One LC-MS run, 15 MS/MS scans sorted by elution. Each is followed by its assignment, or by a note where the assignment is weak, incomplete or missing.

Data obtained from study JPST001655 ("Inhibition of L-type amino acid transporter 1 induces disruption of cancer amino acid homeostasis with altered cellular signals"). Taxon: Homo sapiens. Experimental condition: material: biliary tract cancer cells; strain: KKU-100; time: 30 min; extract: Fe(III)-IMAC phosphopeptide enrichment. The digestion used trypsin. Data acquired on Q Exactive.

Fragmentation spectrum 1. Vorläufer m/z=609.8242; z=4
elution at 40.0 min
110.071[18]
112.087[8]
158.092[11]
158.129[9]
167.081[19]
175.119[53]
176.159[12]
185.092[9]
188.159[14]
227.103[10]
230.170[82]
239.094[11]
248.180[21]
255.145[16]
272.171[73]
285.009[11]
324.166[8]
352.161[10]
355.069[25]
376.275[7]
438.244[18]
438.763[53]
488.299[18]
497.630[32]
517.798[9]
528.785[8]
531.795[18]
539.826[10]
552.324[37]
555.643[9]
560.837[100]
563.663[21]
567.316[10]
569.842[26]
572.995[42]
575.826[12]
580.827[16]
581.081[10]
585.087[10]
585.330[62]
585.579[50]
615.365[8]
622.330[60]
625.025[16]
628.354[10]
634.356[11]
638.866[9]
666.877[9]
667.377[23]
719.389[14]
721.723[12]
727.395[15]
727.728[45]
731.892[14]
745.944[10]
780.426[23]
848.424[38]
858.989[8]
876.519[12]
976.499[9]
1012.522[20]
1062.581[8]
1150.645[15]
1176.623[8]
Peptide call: [TMT6plex]-SK[TMT6plex]SDGEAK[TMT6plex]PEPSPS[Phospho]PR [probable]; [TMT6plex]-SK[TMT6plex]SDGEAK[TMT6plex]PEPS[Phospho]PSPR [unlikely]
What each peak is, assuming the first: [(175.119, "y1"), (272.171, "y2"), (876.519, "b4"), (438.763, "b4^2+"), (1062.581, "b6"), (531.795, "b6^2+"), (567.316, "b7^2+"), (745.944, "b8^2+"), (497.630, "b8^3+"), (858.989, "b10^2+"), (572.995, "b10^3+"), (634.356, "b12^3+"), (158.092, "y1-NH3"), (255.145, "y2-NH3"), (438.244, "y4-H3PO4"), (622.330, "y6-H3PO4"), (848.424, "y8-H3PO4"), (638.866, "y10-H3PO4^2+"), (731.892, "y12-H3PO4^2+"), (585.330, "precursor-H3PO4^4+"), (167.081, "int(PS-H2O)"), (185.092, "int(PS)"), (227.103, "int(PE)"), (615.365, "int(GEAK[TMT6plex])"), (112.087, "imm(R-NH3)"), (230.170, "cleaved tag"), (585.579, "precursor-H3PO4^4+ M+1")]

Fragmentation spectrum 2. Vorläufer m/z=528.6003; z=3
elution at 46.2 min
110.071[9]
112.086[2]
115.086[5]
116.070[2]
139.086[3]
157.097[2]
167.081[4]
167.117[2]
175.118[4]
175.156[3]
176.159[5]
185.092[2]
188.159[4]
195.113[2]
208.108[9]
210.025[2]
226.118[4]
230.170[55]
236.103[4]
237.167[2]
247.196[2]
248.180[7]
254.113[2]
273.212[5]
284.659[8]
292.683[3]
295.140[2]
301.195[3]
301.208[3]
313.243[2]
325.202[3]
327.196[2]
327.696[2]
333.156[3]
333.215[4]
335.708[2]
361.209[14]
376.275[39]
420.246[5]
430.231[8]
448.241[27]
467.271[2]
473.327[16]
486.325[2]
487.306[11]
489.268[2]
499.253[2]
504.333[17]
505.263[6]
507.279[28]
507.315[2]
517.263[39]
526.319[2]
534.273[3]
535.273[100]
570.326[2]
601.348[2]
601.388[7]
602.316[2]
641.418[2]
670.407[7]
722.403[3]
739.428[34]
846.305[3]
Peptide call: [TMT6plex]-MSSPPSS[Phospho]PQK[TMT6plex] [probable]
What each peak is: [(376.275, "y1"), (504.333, "y2"), (601.388, "y3"), (301.195, "y3^2+"), (361.209, "b1"), (448.241, "b2"), (535.273, "b3"), (486.325, "y2-H2O"), (487.306, "y2-NH3"), (292.683, "y3-NH3^2+"), (670.407, "y4-H3PO4"), (335.708, "y4-H3PO4^2+"), (430.231, "b2-H2O"), (517.263, "b3-H2O"), (333.215, "a1"), (420.246, "a2"), (507.279, "a3"), (157.097, "int(SP-CO)"), (167.081, "int(SP-H2O)"), (167.117, "int(PP-CO)"), (185.092, "int(SP)"), (195.113, "int(PP)"), (226.118, "int(PQ)"), (230.170, "cleaved tag")]

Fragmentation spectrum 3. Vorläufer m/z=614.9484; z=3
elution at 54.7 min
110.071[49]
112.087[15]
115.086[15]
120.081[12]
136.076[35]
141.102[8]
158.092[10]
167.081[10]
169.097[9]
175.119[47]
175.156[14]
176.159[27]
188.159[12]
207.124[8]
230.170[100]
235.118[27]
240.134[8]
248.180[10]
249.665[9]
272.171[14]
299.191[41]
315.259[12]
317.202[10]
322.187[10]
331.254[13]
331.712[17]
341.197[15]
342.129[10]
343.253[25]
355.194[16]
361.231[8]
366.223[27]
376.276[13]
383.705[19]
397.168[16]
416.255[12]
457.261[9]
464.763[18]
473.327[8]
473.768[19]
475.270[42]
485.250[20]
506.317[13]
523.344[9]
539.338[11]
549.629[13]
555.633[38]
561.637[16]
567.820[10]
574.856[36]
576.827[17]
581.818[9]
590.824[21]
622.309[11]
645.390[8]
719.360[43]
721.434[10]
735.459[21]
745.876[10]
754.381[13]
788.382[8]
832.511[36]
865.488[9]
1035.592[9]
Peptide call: [TMT6plex]-IYRS[Phospho]QS[Phospho]PHYFR [confident]
What each peak is: [(175.119, "y1"), (322.187, "y2"), (485.250, "y3"), (622.309, "y4"), (719.360, "y5"), (343.253, "b1"), (506.317, "b2"), (331.712, "b3^2+"), (158.092, "y1-NH3"), (788.382, "y6-H3PO4"), (645.390, "b3-NH3"), (366.223, "b4-H3PO4^2+"), (315.259, "a1"), (110.071, "imm(H)"), (112.087, "imm(R-NH3)"), (120.081, "imm(F)"), (136.076, "imm(Y)"), (230.170, "cleaved tag")]

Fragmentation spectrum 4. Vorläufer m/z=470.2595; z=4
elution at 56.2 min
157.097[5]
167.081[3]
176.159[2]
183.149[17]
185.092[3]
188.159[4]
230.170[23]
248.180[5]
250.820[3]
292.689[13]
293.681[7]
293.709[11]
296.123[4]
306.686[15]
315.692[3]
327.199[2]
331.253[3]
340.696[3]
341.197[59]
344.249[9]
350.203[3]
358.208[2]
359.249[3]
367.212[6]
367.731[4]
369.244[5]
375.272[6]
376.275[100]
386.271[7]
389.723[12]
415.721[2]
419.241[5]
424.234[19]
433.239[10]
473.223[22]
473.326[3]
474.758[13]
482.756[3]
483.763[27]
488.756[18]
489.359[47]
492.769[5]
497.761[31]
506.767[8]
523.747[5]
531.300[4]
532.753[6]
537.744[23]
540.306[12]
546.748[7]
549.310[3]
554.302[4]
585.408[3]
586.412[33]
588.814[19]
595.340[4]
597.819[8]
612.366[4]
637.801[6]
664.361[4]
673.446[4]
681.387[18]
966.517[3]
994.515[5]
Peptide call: [TMT6plex]-RPES[Phospho]PSEISPIK[TMT6plex] [confident]
What each peak is: [(376.275, "y1"), (489.359, "y2"), (586.412, "y3"), (293.709, "y3^2+"), (673.446, "y4"), (386.271, "b1"), (612.366, "b3"), (306.686, "b3^2+"), (546.748, "b7^2+"), (359.249, "y1-NH3"), (595.340, "b3-NH3"), (681.387, "b4-H3PO4"), (341.197, "b4-H3PO4^2+"), (389.723, "b5-H3PO4^2+"), (433.239, "b6-H3PO4^2+"), (473.223, "b6-H2O^2+"), (994.515, "b7-H3PO4"), (497.761, "b7-H3PO4^2+"), (537.744, "b7-H2O^2+"), (554.302, "b8-H3PO4^2+"), (597.819, "b9-H3PO4^2+"), (637.801, "b9-H2O^2+"), (157.097, "int(PS-CO)"), (167.081, "int(PS-H2O)"), (185.092, "int(PS)"), (230.170, "cleaved tag")]

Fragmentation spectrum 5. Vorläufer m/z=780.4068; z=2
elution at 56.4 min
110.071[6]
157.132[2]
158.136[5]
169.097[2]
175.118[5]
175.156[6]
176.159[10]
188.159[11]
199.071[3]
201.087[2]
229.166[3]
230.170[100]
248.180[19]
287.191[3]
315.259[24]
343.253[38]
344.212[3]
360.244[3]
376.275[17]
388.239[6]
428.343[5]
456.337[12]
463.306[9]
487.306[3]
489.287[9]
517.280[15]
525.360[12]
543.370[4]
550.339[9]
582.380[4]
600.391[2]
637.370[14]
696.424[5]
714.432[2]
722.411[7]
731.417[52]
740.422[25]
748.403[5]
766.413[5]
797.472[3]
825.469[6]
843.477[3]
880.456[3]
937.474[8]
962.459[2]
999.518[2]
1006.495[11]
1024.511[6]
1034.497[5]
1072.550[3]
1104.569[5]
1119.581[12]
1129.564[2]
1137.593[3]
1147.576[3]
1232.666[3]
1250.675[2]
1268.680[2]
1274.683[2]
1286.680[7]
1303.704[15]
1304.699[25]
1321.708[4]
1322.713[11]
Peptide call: [TMT6plex]-LLS[Phospho]GNESSSK[TMT6plex] [confident]
What each peak is: [(376.275, "y1"), (463.306, "y2"), (550.339, "y3"), (637.370, "y4"), (766.413, "y5"), (880.456, "y6"), (937.474, "y7"), (343.253, "b1"), (456.337, "b2"), (748.403, "y5-H2O"), (1006.495, "y8-H3PO4"), (1119.581, "y9-H3PO4"), (525.360, "b3-H3PO4"), (582.380, "b4-H3PO4"), (696.424, "b5-H3PO4"), (825.469, "b6-H3PO4"), (315.259, "a1"), (428.343, "a2"), (731.417, "precursor-H3PO4^2+"), (230.170, "cleaved tag")]

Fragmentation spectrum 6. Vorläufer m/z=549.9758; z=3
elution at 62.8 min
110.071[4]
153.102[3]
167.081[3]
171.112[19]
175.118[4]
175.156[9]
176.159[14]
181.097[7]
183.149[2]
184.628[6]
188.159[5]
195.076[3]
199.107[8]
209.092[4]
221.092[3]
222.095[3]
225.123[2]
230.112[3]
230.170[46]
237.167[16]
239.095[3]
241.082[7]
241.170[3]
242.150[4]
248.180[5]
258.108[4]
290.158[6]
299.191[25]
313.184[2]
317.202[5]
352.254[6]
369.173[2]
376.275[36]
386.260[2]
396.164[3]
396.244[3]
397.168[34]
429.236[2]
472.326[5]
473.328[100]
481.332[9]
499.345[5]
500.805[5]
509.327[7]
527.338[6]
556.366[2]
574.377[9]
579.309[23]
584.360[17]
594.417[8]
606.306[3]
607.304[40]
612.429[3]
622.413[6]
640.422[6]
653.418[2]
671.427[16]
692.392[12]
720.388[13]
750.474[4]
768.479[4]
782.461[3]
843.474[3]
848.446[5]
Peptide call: [TMT6plex]-S[Phospho]PLLQEPTPK[TMT6plex] [confident]
What each peak is: [(376.275, "y1"), (473.328, "y2"), (237.167, "y2^2+"), (574.377, "y3"), (671.427, "y4"), (397.168, "b1"), (607.304, "b3"), (720.388, "b4"), (848.446, "b5"), (556.366, "y3-H2O"), (653.418, "y4-H2O"), (782.461, "y5-H2O"), (396.244, "b2-H3PO4"), (509.327, "b3-H3PO4"), (622.413, "b4-H3PO4"), (750.474, "b5-H3PO4"), (369.173, "a1"), (579.309, "a3"), (692.392, "a4"), (171.112, "int(PT-CO)"), (181.097, "int(PT-H2O)"), (199.107, "int(PT)"), (230.112, "int(QE-CO)"), (242.150, "int(LQ)"), (258.108, "int(QE)"), (230.170, "cleaved tag")]

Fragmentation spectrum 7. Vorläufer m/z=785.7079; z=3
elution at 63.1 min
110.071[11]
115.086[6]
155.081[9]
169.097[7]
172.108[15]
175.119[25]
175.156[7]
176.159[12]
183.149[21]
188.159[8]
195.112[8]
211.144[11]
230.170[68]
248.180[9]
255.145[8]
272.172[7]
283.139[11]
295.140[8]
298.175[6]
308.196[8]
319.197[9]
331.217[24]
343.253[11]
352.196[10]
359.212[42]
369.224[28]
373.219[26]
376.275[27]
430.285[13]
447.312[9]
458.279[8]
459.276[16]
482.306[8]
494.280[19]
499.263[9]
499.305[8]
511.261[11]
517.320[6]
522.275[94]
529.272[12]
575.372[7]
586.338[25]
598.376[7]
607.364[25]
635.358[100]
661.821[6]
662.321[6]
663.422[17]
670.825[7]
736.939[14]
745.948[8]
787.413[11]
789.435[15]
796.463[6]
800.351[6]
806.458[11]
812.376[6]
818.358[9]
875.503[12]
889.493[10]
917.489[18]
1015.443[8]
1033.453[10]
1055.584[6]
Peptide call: [TMT6plex]-EYIPGQPPLSQSSDSS[Phospho]PTR [likely]; [TMT6plex]-EYIPGQPPLSQSSDS[Phospho]SPTR [unlikely]
What each peak is, assuming the first: [(175.119, "y1"), (373.219, "y3"), (359.212, "b1"), (522.275, "b2"), (635.358, "b3"), (789.435, "b5"), (917.489, "b6"), (529.272, "y5-H3PO4"), (818.358, "y8-H3PO4"), (1033.453, "y10-H3PO4"), (670.825, "y13-H3PO4^2+"), (331.217, "a1"), (494.280, "a2"), (607.364, "a3"), (889.493, "a6"), (155.081, "int(PG)"), (183.149, "int(IP-CO)"), (195.112, "int(PP)"), (211.144, "int(IP)"), (283.139, "int(PGQ)"), (298.175, "int(PLS)"), (308.196, "int(PPL)"), (230.170, "cleaved tag")]

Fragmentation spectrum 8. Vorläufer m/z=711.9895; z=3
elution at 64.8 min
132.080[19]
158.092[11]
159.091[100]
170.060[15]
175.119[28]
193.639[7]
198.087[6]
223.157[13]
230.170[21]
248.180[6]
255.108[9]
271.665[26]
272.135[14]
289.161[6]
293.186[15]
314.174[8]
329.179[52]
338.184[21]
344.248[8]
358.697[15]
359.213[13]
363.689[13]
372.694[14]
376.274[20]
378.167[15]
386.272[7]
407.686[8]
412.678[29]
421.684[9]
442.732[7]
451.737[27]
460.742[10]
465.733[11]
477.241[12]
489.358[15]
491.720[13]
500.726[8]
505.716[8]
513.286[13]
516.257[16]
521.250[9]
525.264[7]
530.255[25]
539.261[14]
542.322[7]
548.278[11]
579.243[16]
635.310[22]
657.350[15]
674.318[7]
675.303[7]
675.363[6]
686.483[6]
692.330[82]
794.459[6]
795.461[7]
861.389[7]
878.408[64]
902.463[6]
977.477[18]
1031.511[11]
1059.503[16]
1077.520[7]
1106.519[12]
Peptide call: [TMT6plex]-RSS[Phospho]DSWEVWGSASTNR [likely]; [TMT6plex]-RS[Phospho]SDSWEVWGSASTNR [unlikely]
What each peak is, assuming the first: [(175.119, "y1"), (289.161, "y2"), (477.241, "y4"), (548.278, "y5"), (635.310, "y6"), (692.330, "y7"), (878.408, "y8"), (977.477, "y9"), (1106.519, "y10"), (386.272, "b1"), (193.639, "b1^2+"), (378.167, "b4^2+"), (421.684, "b5^2+"), (579.243, "b7^2+"), (158.092, "y1-NH3"), (272.135, "y2-NH3"), (674.318, "y7-H2O"), (675.303, "y7-NH3"), (861.389, "y8-NH3"), (542.322, "b3-H3PO4"), (271.665, "b3-H3PO4^2+"), (657.350, "b4-H3PO4"), (329.179, "b4-H3PO4^2+"), (372.694, "b5-H3PO4^2+"), (412.678, "b5-H2O^2+"), (465.733, "b6-H3PO4^2+"), (505.716, "b6-H2O^2+"), (1059.503, "b7-H3PO4"), (530.255, "b7-H3PO4^2+"), (159.091, "imm(W)"), (230.170, "cleaved tag")]

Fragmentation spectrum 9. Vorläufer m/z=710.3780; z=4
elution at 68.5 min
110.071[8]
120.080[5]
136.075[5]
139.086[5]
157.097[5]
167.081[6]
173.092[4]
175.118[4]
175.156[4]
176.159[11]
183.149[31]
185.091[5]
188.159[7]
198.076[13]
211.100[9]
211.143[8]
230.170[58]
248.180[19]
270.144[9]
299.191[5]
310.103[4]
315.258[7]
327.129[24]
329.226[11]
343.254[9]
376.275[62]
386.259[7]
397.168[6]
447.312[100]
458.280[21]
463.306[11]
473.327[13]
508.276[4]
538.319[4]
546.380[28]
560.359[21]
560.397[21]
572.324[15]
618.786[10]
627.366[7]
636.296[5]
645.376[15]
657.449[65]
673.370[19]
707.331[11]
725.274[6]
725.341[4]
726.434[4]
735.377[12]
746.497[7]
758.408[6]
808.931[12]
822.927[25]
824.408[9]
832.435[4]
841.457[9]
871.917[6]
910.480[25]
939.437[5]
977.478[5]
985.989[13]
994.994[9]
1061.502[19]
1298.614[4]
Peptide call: [TMT6plex]-LDNTPAS[Phospho]PPRSPAEPNDIPIAK[TMT6plex] [likely]; [TMT6plex]-LDNTPASPPRS[Phospho]PAEPNDIPIAK[TMT6plex] [unlikely]
What each peak is, assuming the first: [(376.275, "y1"), (447.312, "y2"), (560.397, "y3"), (657.449, "y4"), (329.226, "y4^2+"), (343.254, "b1"), (458.280, "b2"), (572.324, "b3"), (673.370, "b4"), (841.457, "b6"), (871.917, "b14^2+"), (910.480, "b7-H3PO4"), (758.408, "b13-H3PO4^2+"), (822.927, "b14-H3PO4^2+"), (985.989, "b17-H3PO4^2+"), (315.258, "a1"), (645.376, "a4"), (157.097, "int(SP-CO)"), (167.081, "int(SP-H2O)"), (183.149, "int(IP-CO)"), (185.091, "int(SP)"), (211.143, "int(IP)"), (270.144, "int(TPA)"), (327.129, "int(PND)"), (230.170, "cleaved tag")]

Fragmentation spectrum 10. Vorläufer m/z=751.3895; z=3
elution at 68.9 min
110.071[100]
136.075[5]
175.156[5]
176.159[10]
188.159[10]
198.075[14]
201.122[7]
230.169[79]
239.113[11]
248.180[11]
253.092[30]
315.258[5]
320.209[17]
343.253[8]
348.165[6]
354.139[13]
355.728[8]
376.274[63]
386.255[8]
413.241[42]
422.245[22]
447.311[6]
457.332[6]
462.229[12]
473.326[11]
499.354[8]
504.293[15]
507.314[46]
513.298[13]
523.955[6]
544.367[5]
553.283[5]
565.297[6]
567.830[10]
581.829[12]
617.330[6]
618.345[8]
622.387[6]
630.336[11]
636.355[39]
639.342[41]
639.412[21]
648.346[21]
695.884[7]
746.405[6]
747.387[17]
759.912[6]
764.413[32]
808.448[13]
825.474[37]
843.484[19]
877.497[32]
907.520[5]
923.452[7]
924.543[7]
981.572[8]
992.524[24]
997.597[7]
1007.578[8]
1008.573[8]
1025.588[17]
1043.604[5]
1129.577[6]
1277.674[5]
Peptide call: [TMT6plex]-LRGT[Phospho]ADVTHDLQEMK[TMT6plex] [confident]
What each peak is: [(376.274, "y1"), (507.314, "y2"), (636.355, "y3"), (764.413, "y4"), (877.497, "y5"), (992.524, "y6"), (1129.577, "y7"), (565.297, "y7^2+"), (343.253, "b1"), (499.354, "b2"), (923.452, "b6"), (462.229, "b6^2+"), (618.345, "y3-H2O"), (746.405, "y4-H2O"), (747.387, "y4-NH3"), (639.412, "b4-H3PO4"), (320.209, "b4-H3PO4^2+"), (355.728, "b5-H3PO4^2+"), (825.474, "b6-H3PO4"), (413.241, "b6-H3PO4^2+"), (924.543, "b7-H3PO4"), (1025.588, "b8-H3PO4"), (513.298, "b8-H3PO4^2+"), (553.283, "b8-H2O^2+"), (581.829, "b9-H3PO4^2+"), (1277.674, "b10-H3PO4"), (639.342, "b10-H3PO4^2+"), (695.884, "b11-H3PO4^2+"), (759.912, "b12-H3PO4^2+"), (315.258, "a1"), (201.122, "int(VT)"), (239.113, "int(TH)"), (253.092, "int(HD)"), (354.139, "int(THD)"), (110.071, "imm(H)"), (230.169, "cleaved tag")]

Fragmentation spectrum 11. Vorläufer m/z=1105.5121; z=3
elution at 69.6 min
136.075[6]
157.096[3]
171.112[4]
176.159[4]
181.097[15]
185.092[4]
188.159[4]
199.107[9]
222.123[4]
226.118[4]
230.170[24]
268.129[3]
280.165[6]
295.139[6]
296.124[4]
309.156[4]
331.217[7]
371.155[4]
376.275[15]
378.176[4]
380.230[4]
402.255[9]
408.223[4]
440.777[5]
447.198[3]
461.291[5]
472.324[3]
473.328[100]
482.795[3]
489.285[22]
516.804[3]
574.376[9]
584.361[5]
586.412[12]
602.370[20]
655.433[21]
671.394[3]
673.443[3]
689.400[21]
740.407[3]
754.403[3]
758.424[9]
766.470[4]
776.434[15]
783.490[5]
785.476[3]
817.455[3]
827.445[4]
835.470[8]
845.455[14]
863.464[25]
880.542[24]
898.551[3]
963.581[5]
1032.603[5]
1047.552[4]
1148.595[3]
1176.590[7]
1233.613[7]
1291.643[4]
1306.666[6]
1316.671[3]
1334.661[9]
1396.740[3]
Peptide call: [TMT6plex]-TASISSSPSEGTPTVGSYGC[Carbamidomethyl]T[Phospho]PQS[Phospho]LPK[TMT6plex] [possible]; [TMT6plex]-TASISSSPSEGTPTVGS[Phospho]YGC[Carbamidomethyl]TPQS[Phospho]LPK[TMT6plex] [unlikely]; [TMT6plex]-TASISSSPSEGTPTVGSY[Phospho]GC[Carbamidomethyl]TPQS[Phospho]LPK[TMT6plex] [unlikely]; [TMT6plex]-TASISSSPSEGTPT[Phospho]VGSYGC[Carbamidomethyl]TPQS[Phospho]LPK[TMT6plex] [unlikely]
What each peak is, assuming the first: [(376.275, "y1"), (473.328, "y2"), (586.412, "y3"), (331.217, "b1"), (402.255, "b2"), (489.285, "b3"), (602.370, "b4"), (689.400, "b5"), (776.434, "b6"), (863.464, "b7"), (1047.552, "b9"), (1176.590, "b10"), (1233.613, "b11"), (1334.661, "b12"), (655.433, "y4-H3PO4"), (783.490, "y5-H3PO4"), (880.542, "y6-H3PO4"), (440.777, "y6-H3PO4^2+"), (584.361, "b4-H2O"), (671.394, "b5-H2O"), (758.424, "b6-H2O"), (845.455, "b7-H2O"), (461.291, "a3"), (574.376, "a4"), (835.470, "a7"), (1148.595, "a10"), (1306.666, "a12"), (157.096, "int(VG)"), (171.112, "int(TP-CO)"), (181.097, "int(TP-H2O)"), (185.092, "int(SP)"), (199.107, "int(TP)"), (226.118, "int(PQ)"), (371.155, "int(PSEG)"), (136.075, "imm(Y)"), (230.170, "cleaved tag")]

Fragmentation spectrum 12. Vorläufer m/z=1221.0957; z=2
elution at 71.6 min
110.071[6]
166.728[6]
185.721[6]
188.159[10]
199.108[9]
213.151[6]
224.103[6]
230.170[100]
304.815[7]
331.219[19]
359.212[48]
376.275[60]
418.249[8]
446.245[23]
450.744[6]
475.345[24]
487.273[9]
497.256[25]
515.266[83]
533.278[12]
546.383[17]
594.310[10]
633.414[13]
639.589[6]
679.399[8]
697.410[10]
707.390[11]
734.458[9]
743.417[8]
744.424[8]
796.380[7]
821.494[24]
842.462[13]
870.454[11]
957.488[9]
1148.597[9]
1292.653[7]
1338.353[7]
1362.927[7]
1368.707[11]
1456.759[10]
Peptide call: [TMT6plex]-ESSPLYS[Phospho]PTFSDSTSAVK[TMT6plex] [likely]; [TMT6plex]-ESSPLY[Phospho]SPTFSDSTSAVK[TMT6plex] [unlikely]
What each peak is, assuming the first: [(376.275, "y1"), (475.345, "y2"), (546.383, "y3"), (633.414, "y4"), (734.458, "y5"), (821.494, "y6"), (1368.707, "y11"), (359.212, "b1"), (446.245, "b2"), (533.278, "b3"), (743.417, "b5"), (515.266, "b3-H2O"), (331.219, "a1"), (418.249, "a2"), (199.108, "int(PT)"), (230.170, "cleaved tag")]

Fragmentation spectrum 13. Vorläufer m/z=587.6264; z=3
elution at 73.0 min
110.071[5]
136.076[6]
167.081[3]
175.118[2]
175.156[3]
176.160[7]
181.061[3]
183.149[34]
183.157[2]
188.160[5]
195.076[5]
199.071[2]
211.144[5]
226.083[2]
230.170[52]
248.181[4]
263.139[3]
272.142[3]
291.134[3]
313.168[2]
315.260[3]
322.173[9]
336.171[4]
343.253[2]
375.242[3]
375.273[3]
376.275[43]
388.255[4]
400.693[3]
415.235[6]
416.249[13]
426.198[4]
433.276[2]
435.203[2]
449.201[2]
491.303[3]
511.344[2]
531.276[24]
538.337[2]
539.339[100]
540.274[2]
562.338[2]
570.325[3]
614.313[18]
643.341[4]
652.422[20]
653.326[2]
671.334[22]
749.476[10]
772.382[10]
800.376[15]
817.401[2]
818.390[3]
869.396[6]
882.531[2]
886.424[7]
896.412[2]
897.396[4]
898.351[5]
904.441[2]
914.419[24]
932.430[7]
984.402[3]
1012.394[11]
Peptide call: [TMT6plex]-WDT[Phospho]GENPIYK[TMT6plex] [confident]
What each peak is: [(376.275, "y1"), (539.339, "y2"), (652.422, "y3"), (749.476, "y4"), (375.242, "y4^2+"), (416.249, "b1"), (531.276, "b2"), (898.351, "b5"), (1012.394, "b6"), (614.313, "b3-H3PO4"), (671.334, "b4-H3PO4"), (800.376, "b5-H3PO4"), (914.419, "b6-H3PO4"), (388.255, "a1"), (984.402, "a6"), (183.149, "int(PI-CO)"), (211.144, "int(PI)"), (136.076, "imm(Y)"), (230.170, "cleaved tag")]

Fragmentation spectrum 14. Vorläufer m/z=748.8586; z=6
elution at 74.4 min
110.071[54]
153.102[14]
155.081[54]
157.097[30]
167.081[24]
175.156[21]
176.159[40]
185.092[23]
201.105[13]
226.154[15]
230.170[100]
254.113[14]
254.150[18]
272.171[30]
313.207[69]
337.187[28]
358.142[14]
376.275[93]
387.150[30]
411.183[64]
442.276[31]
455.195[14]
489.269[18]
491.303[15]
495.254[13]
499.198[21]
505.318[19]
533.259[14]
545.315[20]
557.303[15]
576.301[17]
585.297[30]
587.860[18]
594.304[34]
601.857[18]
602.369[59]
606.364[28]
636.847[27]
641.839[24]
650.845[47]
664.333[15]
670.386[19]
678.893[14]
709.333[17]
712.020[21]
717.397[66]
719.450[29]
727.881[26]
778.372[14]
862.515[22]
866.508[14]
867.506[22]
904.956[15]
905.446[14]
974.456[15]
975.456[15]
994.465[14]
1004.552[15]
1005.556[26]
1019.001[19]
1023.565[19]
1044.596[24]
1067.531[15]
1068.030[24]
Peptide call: [TMT6plex]-T[Phospho]PPRDLPTIPGVTSPSSDEPPMEASQSHLRNS[Phospho]PEDK[TMT6plex] [likely]; [TMT6plex]-T[Phospho]PPRDLPTIPGVTSPSSDEPPMEASQS[Phospho]HLRNSPEDK[TMT6plex] [unlikely]; [TMT6plex]-T[Phospho]PPRDLPTIPGVTSPSSDEPPMEAS[Phospho]QSHLRNSPEDK[TMT6plex] [unlikely]
What each peak is, assuming the first: [(376.275, "y1"), (491.303, "y2"), (717.397, "y4"), (411.183, "b1"), (495.254, "b6^2+"), (594.304, "b8^2+"), (650.845, "b9^2+"), (727.881, "b11^2+"), (904.956, "y14-H3PO4^2+"), (1019.001, "y16-H3PO4^2+"), (1067.531, "y17-H3PO4^2+"), (545.315, "b8-H3PO4^2+"), (585.297, "b8-H2O^2+"), (601.857, "b9-H3PO4^2+"), (641.839, "b9-H2O^2+"), (678.893, "b11-H3PO4^2+"), (254.150, "int(PGV)"), (358.142, "int(PME)"), (387.150, "int(PSSD)"), (455.195, "int(EPPM)"), (110.071, "imm(H)"), (230.170, "cleaved tag"), (1068.030, "y17-H3PO4^2+ M+1")]

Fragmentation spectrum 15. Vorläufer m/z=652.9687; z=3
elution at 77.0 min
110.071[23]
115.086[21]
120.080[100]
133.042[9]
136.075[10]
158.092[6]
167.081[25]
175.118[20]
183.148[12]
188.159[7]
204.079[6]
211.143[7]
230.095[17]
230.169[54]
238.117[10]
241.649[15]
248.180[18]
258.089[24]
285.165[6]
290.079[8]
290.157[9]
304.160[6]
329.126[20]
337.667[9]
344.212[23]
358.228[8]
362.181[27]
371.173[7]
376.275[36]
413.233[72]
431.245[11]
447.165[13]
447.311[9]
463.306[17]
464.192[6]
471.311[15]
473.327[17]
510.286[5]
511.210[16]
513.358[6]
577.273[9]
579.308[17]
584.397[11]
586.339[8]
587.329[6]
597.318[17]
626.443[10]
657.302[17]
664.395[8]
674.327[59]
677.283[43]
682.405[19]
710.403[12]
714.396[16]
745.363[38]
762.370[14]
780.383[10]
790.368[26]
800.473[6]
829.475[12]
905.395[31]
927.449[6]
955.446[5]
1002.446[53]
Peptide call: [TMT6plex]-NS[Phospho]PSLFPC[Carbamidomethyl]APLC[Carbamidomethyl]ER [confident]
What each peak is: [(175.118, "y1"), (304.160, "y2"), (464.192, "y3"), (577.273, "y4"), (674.327, "y5"), (337.667, "y5^2+"), (745.363, "y6"), (905.395, "y7"), (1002.446, "y8"), (344.212, "b1"), (511.210, "b2"), (955.446, "b6"), (158.092, "y1-NH3"), (447.165, "y3-NH3"), (657.302, "y5-NH3"), (413.233, "b2-H3PO4"), (510.286, "b3-H3PO4"), (597.318, "b4-H3PO4"), (677.283, "b4-H2O"), (710.403, "b5-H3PO4"), (790.368, "b5-H2O"), (927.449, "a6"), (183.148, "int(PL-CO)"), (211.143, "int(PL)"), (230.095, "int(PC[Carbamidomethyl]-CO)"), (258.089, "int(PC[Carbamidomethyl])"), (290.079, "int(C[Carbamidomethyl]E)"), (329.126, "int(PC[Carbamidomethyl]A)"), (371.173, "int(PLC[Carbamidomethyl])"), (120.080, "imm(F)"), (133.042, "imm(C(cam))"), (230.169, "cleaved tag")]